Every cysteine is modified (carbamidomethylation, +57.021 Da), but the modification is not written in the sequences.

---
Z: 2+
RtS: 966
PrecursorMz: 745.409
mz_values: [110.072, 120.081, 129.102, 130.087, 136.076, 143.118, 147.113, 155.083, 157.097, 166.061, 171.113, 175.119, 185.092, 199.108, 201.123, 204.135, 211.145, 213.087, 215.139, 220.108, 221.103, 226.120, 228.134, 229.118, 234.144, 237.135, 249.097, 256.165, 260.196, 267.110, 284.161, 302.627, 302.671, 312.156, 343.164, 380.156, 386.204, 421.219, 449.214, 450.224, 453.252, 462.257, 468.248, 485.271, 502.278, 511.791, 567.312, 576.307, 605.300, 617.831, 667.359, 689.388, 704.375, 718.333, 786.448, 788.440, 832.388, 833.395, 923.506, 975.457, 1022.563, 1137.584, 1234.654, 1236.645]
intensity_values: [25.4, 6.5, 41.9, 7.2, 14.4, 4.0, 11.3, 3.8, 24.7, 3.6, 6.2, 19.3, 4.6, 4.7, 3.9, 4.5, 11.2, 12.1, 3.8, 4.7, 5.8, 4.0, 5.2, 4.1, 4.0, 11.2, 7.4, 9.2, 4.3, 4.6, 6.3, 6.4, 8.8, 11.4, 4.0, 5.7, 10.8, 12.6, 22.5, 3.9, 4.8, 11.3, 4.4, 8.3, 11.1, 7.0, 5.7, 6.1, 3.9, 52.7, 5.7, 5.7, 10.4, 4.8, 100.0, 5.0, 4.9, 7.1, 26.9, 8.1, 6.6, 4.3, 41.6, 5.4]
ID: GVVPDVHPLSATAAR
P(correct): 99%
PTMs: none; Formula: C65H108N20O20; Explained intensity: 67%; Bond coverage: 8 of 14; Measured neutral mass: 1488.803 Da; Residues the ladder does not order: G1-V2, P4-D5, S10-A14
Peak assignments: 175.119 y1, 576.307 y6, 689.388 y7, 786.448 y8, 923.506 y9, 462.257 y9^2, 1022.563 y10, 511.791 y10^2, 1234.654 y12, 617.831 y12^2, 667.359 y13^2, 157.097 b2, 256.165 b3, 468.248 b5, 567.312 b6, 704.375 b7, 453.252 y9-H2O^2, 129.102 a2, 185.092 int. PD-CO, 201.123 int. LS, 211.145 int. PL, 213.087 int. PD, 237.135 int. VH, 312.156 int. VPD, 449.214 int. PDVH, 110.072 H immonium

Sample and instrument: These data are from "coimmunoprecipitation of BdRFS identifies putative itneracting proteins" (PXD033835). Species of origin: Brachypodium distachyon. Experimental condition: material: leaf; health: healthy; extract: co-immunoprecipitation eluate, in-gel trypsin digest. Digest: trypsin. Precursors were fragmented using HCD; instrument: Q Exactive HF.